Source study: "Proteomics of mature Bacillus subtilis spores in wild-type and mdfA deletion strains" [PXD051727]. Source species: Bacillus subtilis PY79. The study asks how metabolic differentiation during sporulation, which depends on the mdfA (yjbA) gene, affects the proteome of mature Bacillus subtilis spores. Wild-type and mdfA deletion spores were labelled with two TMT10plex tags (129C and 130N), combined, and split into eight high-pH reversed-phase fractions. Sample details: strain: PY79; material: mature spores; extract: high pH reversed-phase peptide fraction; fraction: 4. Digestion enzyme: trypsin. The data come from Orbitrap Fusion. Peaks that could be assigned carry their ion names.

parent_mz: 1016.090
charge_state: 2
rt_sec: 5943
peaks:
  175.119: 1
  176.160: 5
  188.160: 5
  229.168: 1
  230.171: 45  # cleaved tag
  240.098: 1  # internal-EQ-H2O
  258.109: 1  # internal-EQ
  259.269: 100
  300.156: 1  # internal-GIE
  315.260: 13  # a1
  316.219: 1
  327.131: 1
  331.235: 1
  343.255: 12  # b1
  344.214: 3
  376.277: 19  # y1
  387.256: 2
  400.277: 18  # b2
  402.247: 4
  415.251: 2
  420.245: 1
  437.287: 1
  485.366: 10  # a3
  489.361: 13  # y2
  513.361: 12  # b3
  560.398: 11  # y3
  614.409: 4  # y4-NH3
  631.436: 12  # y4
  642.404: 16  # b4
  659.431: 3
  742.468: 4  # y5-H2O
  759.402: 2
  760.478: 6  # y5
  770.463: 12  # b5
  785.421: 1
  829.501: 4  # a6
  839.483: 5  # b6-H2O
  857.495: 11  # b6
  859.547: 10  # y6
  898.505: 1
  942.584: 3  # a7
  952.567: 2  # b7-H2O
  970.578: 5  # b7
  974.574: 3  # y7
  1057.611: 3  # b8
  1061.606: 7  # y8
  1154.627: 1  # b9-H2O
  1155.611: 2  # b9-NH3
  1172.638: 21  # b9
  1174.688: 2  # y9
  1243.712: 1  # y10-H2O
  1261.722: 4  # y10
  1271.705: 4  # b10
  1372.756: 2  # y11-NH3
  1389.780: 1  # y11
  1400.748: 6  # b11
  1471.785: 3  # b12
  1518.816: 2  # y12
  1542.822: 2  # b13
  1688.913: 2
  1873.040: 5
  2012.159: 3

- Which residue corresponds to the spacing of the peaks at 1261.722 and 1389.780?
  Gap of 128.058 observed, consistent with residue mass 128.059 for glutamine (Q).

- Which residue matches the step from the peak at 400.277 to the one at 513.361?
  That is a gap of 113.084, so it matches leucine or isoleucine (L/I) (residue mass 113.084).

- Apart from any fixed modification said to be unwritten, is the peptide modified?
  Yes. Present: a TMT 6/10/11-plex tag on the N-terminus and a TMT 6/10/11-plex tag on K15.

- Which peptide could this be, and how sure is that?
  [TMT6plex]-IGIEQSLSDVEAALK[TMT6plex]
Conf.: 99%
Alternative assignments: nothing close